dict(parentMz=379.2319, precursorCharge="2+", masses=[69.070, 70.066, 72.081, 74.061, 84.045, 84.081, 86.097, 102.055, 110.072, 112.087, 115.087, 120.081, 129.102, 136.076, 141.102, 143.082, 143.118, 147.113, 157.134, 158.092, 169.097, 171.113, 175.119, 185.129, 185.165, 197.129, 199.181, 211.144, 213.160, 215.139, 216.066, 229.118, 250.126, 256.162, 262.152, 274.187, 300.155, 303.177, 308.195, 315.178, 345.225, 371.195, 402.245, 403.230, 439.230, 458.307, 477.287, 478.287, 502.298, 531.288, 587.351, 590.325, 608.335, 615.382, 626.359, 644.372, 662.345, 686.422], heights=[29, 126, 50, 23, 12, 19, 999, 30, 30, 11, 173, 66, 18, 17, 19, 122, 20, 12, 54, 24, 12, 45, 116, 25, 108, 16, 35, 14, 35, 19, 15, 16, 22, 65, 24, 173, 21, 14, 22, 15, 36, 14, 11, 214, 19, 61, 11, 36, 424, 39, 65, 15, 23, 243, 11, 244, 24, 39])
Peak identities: 175.119 [y_1]; 274.187 [y_2]; 345.225 [y_3]; 458.307 [y_4]; 587.351 [y_5]; 644.372 [y_6]; 171.113 [b_2]; 300.155 [b_3]; 158.092 [y_1-NH3]; 626.359 [y_6-H2O]; 143.118 [a_2]; 157.134 [int. IA-CO]; 185.129 [int. IA]; 371.195 [int. GEIA]; 72.081 [immonium V]; 84.045 [immonium E-H2O]; 86.097 [immonium L/I]; 102.055 [immonium E]; 112.087 [immonium R-NH3]
ID: IGEIAVR
Assignment confidence: 99%
Alternative assignments: -
PTMs: none
Theoretical neutral mass: 756.4494 Da
Explained intensity: 48%
Bonds covered: 6 of 6
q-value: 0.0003

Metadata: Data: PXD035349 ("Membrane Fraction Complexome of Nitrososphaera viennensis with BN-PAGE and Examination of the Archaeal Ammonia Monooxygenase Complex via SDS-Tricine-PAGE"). The origin of the sample is Nitrososphaera viennensis EN76. The sample: strain: EN76; material: membrane fraction; medium: freshwater medium with ammonium chloride and pyruvate; setting: continuous bioreactor culture; extract: n-dodecyl-beta-D-maltoside solubilised membrane proteins, gel bands. For digestion, trypsin was used. Spectra from Q Exactive HF. The peak lists were processed by MaxQuant, which moves fragments of known charge to their 1+ m/z.